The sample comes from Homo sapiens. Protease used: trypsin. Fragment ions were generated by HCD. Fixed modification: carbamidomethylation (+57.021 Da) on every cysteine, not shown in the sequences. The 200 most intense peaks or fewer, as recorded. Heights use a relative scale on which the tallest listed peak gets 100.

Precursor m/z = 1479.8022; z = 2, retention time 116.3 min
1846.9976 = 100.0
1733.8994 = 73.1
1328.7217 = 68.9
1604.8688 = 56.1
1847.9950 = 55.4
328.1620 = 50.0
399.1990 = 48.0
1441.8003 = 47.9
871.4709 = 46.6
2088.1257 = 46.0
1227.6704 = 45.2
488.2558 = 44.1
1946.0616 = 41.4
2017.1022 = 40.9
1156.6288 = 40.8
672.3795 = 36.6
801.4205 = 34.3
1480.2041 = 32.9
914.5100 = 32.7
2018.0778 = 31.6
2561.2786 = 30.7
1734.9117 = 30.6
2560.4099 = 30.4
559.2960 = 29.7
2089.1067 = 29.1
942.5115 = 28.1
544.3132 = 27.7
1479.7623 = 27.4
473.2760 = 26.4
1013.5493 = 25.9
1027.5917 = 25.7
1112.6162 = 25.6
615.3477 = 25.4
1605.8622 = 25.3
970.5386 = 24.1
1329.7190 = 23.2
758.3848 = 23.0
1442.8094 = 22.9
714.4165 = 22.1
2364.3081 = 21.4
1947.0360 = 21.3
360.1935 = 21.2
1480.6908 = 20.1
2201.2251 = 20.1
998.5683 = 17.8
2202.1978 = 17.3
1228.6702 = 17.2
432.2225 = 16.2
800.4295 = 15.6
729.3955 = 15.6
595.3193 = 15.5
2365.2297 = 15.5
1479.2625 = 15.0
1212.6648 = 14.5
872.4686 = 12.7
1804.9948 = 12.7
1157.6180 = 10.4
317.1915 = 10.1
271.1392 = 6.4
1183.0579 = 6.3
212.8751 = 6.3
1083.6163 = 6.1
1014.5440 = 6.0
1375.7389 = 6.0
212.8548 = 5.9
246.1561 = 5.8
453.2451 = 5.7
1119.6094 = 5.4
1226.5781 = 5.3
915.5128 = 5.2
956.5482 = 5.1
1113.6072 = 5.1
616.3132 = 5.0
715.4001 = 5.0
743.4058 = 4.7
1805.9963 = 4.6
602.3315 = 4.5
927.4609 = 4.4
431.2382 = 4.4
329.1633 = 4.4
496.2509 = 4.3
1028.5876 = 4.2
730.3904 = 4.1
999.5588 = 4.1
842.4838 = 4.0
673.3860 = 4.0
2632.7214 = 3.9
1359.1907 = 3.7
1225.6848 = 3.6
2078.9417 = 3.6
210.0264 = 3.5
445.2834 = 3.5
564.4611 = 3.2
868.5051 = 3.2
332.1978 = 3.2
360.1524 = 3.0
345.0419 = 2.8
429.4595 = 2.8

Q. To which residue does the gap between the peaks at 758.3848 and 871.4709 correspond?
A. Taking the difference yields 113.0861, in agreement with leucine or isoleucine (L/I), residue mass 113.0841.

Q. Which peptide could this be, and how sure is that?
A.
1) [Carbamyl]-VGAGAPVYLAAVLEYLTAEILELAGNAAR | 0.99

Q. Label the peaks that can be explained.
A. 246.1561 y(2), 271.1392 b(3), 317.1915 y(3), 328.1620 b(4), 329.1633 b(4) M+1, 360.1935 PVY internal, 399.1990 b(5), 431.2382 y(4), 473.2760 PVYL internal, 488.2558 y(5), 496.2509 b(6), 544.3132 PVYLA internal, 559.2960 y(6), 595.3193 b(7), 615.3477 PVYLAA internal, 672.3795 y(7), 673.3860 y(7) M+1, 730.3904 a(8), 758.3848 b(8), 801.4205 y(8), 871.4709 b(9), 872.4686 b(9) M+1, 914.5100 y(9), 915.5128 y(9) M+1, 942.5115 b(10), 1013.5493 b(11), 1014.5440 b(11) M+1, 1027.5917 y(10), 1028.5876 y(10) M+1, 1112.6162 b(12), 1156.6288 y(11), 1225.6848 b(13), 1227.6704 y(12), 1228.6702 y(12) M+1, 1328.7217 y(13), 1329.7190 y(13) M+1, 1441.8003 y(14), 1442.8094 y(14) M+1, 1604.8688 y(15), 1605.8622 y(15) M+1, 1733.8994 y(16), 1734.9117 y(16) M+1, 1846.9976 y(17), 1847.9950 y(17) M+1, 1946.0616 y(18), 2017.1022 y(19), 2088.1257 y(20), 2201.2251 y(21), 2364.3081 y(22), 2560.4099 y(24)